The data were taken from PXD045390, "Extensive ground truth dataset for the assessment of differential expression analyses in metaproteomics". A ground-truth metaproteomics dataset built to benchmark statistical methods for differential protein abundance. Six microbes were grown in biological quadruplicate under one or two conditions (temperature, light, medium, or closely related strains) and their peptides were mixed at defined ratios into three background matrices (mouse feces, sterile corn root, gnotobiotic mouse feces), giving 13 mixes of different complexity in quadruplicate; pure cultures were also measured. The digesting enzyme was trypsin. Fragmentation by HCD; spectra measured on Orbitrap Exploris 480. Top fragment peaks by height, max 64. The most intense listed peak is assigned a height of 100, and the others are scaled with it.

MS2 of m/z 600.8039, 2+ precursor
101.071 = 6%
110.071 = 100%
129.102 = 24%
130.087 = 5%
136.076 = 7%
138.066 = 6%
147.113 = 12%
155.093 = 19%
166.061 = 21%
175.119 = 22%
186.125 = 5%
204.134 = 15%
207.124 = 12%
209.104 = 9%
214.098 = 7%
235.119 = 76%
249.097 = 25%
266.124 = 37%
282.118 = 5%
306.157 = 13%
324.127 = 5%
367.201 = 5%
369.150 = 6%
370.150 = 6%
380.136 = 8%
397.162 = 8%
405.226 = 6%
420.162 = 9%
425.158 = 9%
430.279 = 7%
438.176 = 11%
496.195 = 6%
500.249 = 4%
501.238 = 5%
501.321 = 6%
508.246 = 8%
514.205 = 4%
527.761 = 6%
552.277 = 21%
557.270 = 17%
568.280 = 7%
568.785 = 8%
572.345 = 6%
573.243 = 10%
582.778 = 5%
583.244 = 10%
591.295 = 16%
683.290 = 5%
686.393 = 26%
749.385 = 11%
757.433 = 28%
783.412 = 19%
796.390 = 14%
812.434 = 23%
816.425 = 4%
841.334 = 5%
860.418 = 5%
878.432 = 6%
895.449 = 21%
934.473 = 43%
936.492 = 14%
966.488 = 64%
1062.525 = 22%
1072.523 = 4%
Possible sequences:
#1 PHAVLDNSYGK, 0.99
Modified residues: none; Calculated monoisotopic mass: 1199.5935 Da; Mass error: -0.2 ppm; Matched intensity: 45%; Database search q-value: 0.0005; Precursor neutral mass: 1199.593 Da
Ion assignments:
- y1, 147.11
- y2, 204.13
- y3, 367.20
- y5, 568.28
- y6, 683.29
- y7, 796.39
- y8, 895.45
- y9, 966.49
- y10^2+, 552.28
- b2, 235.12
- b3, 306.16
- b4, 405.23
- b10^2+, 527.76
- y1-H2O, 129.10
- y1-NH3, 130.09
- y2-H2O, 186.13
- y8-NH3, 878.43
- a2, 207.12
- int(HA), 209.10
- immonium H, 110.07
- immonium Y, 136.08